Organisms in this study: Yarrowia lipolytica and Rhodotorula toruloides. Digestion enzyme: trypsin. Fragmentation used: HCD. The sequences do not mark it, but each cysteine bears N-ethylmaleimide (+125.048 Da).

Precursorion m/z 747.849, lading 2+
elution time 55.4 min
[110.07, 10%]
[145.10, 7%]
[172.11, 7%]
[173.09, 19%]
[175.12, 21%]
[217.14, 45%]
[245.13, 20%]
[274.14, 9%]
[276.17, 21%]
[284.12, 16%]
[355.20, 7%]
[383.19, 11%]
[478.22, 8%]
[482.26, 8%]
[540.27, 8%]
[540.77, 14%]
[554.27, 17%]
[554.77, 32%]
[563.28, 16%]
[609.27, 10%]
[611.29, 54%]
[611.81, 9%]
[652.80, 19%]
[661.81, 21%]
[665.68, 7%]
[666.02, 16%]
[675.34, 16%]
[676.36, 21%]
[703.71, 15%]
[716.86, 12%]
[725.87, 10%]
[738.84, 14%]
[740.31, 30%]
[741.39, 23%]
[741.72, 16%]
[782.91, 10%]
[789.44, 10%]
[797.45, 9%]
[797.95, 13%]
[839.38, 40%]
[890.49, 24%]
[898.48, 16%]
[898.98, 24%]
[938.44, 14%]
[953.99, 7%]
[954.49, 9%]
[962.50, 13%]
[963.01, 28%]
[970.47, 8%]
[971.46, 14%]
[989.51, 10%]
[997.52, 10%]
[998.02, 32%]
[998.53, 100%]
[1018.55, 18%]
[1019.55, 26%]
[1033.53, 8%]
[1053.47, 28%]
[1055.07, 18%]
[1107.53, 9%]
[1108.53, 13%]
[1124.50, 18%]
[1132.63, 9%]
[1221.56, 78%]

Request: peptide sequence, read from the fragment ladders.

In neutral form, the 2+ precursor at m/z 747.849 has a mass of 1493.683 Da.

Stepping through the y ions from the C-terminus, beginning from water plus a proton (19.018):
y1 175.12: +156.10 = R
y2 276.17: +101.05 = T
y4 478.22: +202.05 = tentatively D + S, order unknown
y5 609.27: +131.05 = M
y6 740.31: +131.04 = M
y7 839.38: +99.07 = V
y8 938.44: +99.06 = V
y9 1053.47: +115.03 = D
y10 1124.50: +71.03 = A
y11 1221.56: +97.06 = P
From the last y ion to the intact peptide (MH+): 273.13 = tentatively S + W, order unknown

With a proton (1.007) as the starting point, the b ladder from the N-terminus reads:
b2 173.09: +172.08 = tentatively A + T, order unknown
b3 274.14: +101.05 = T

Partial sequence: <gap 172.08>TPADVVMM<gap 202.05>TR.

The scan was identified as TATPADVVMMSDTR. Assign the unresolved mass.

Gap 172.08 -> TA (172.085)
Gap 202.05 -> SD (202.059)
Whole peptide: calculated 1493.685 Da, measured 1493.683.

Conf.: 99%
Explained peaks: 175.12 y1; 276.17 y2; 478.22 y4; 609.27 y5; 740.31 y6; 839.38 y7; 938.44 y8; 1053.47 y9; 1124.50 y10; 1221.56 y11; 611.29 y11^2+; 661.81 y12^2+; 173.09 b2; 274.14 b3; 652.80 y12-18^2+; 145.10 a2; 738.84 prec-18^2+; 284.12 int PAD; 383.19 int PADV; 482.26 int PADVV